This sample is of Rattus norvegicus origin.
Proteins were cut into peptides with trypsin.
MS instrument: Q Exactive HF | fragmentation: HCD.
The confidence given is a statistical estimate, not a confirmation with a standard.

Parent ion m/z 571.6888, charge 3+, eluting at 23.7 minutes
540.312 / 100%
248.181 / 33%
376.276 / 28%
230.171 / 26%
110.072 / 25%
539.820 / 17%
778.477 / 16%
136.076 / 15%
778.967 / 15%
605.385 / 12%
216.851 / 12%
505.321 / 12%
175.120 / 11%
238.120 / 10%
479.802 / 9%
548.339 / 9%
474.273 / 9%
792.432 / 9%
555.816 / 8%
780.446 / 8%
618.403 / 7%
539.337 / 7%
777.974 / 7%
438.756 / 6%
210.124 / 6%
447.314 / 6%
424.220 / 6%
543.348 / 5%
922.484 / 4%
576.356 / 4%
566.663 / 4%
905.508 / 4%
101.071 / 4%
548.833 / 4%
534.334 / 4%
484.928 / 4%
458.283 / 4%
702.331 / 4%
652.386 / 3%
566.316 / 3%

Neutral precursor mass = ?
First m/z − 1.00728, then × 3: 1712.045 Da.

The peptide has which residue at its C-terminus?
That is lysine (K).

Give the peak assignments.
[(110.072, "Imm-H"), (230.171, "tag ion"), (376.276, "y1"), (479.802, "b4++"), (505.321, "y2"), (539.820, "b5-NH3++"), (548.339, "b5++"), (618.403, "y3")]

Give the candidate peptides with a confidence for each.
[TMT6plex]-K[TMT6plex]LEEHLEK[TMT6plex] [firm, 99%]

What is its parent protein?
Protein Hook homolog 3 (Hook3, A0A8I5ZWS4), residues 547 to 554.